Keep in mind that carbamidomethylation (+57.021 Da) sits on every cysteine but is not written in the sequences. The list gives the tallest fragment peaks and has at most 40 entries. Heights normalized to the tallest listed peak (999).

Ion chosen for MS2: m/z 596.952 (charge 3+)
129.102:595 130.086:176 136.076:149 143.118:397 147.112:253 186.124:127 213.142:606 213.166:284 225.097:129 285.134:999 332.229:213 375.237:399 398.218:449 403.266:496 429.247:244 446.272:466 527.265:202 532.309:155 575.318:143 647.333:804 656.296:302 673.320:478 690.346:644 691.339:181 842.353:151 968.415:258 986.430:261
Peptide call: FHLEEEGSGLDEAGK[Carbamyl]K [strong, 90%]
Modified residues: carbamylation on K15; Explained intensity: 63%; Backbone bonds with an ion: 11 of 15; Species: Dreissena polymorpha; Measured neutral mass: 1787.834 Da; Residues whose order the peaks leave open: F1-H2, E6-G7, S8-G9, G14-K15
Fragment annotation: [(129.102, "y1-H2O"), (130.086, "y1-NH3"), (147.112, "y1"), (285.134, "b2"), (375.237, "y3"), (398.218, "b3"), (429.247, "y4-NH3"), (446.272, "y4"), (527.265, "b4"), (575.318, "y5"), (656.296, "b5"), (673.320, "y6-NH3"), (690.346, "y6"), (842.353, "b7"), (968.415, "b9-H2O"), (986.430, "b9")]

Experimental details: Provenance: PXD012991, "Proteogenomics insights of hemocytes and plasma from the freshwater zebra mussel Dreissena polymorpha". The sample under study is from Dreissena polymorpha. Digested with trypsin. Spectra were acquired on Q Exactive.